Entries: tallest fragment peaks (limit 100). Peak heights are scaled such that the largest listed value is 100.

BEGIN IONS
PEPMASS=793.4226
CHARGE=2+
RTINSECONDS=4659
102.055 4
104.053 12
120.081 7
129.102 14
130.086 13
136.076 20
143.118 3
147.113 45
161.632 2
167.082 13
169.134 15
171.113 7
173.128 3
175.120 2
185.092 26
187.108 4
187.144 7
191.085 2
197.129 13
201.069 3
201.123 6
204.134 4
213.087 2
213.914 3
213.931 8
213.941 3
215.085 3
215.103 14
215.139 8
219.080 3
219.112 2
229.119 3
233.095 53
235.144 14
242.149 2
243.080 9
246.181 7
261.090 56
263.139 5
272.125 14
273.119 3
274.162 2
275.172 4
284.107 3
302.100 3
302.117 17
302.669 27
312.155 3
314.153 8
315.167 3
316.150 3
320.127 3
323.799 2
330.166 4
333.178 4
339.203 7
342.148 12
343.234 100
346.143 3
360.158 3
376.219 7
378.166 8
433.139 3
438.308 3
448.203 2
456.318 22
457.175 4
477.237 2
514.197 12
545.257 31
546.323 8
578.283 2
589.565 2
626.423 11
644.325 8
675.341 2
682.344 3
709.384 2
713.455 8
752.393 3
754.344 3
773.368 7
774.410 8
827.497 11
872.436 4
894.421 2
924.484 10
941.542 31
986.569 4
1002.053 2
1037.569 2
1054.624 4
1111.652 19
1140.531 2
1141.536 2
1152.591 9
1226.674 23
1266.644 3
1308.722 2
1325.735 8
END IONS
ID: EMVDGLNNSGLLPVK
Reliability: very high
Competing matches: none found
Modifications: none
Theoretical neutral mass: 1584.8181 Da
Precursor error: +7.9 ppm
Share of listed intensity explained: 59%
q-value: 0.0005
Neutral mass: 1584.831 Da
Residues the ladder does not order: E1-M2, G10-L11
Annotation:
* 102.055 = a_1+
* 104.053 = imm. M
* 129.102 = y_1-H2O+
* 130.086 = y_1-NH3+
* 143.118 = internal GL-CO
* 147.113 = y_1+
* 169.134 = internal PV-CO
* 171.113 = internal GL
* 187.108 = internal VD-CO
* 197.129 = internal PV
* 215.103 = internal VD
* 233.095 = a_2+
* 243.080 = b_2-H2O+
* 246.181 = y_2+
* 261.090 = b_2+
* 272.125 = internal VDG
* 342.148 = b_3-H2O+
* 343.234 = y_3+
* 346.143 = internal MVD
* 360.158 = b_3+
* 438.308 = y_4-H2O+
* 456.318 = y_4+
* 457.175 = b_4-H2O+
* 514.197 = b_5-H2O+
* 626.423 = y_6+
* 713.455 = y_7+
* 827.497 = y_8+
* 941.542 = y_9+
* 1054.624 = y_10+
* 1111.652 = y_11+
* 1226.674 = y_12+
* 1308.722 = y_13-NH3+
* 1325.735 = y_13+
Looks chimeric with: MSTIDLSQYGITGAK (2+, m/z 792.90): b_2+ 219.080, y_3+ 275.172, b_3+ 320.127, y_4+ 376.219, y_6+ 546.323, y_7+ 709.384, y_9+ 924.484, y_10+ 1037.569, y_11+ 1152.591

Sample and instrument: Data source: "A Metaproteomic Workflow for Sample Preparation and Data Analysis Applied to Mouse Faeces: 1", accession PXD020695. Sample details: organism: mouse gut metagenome; material: faeces. Proteins were subjected to digestion with trypsin. The mass spectrometer used was Q Exactive HF, with HCD as the fragmentation method.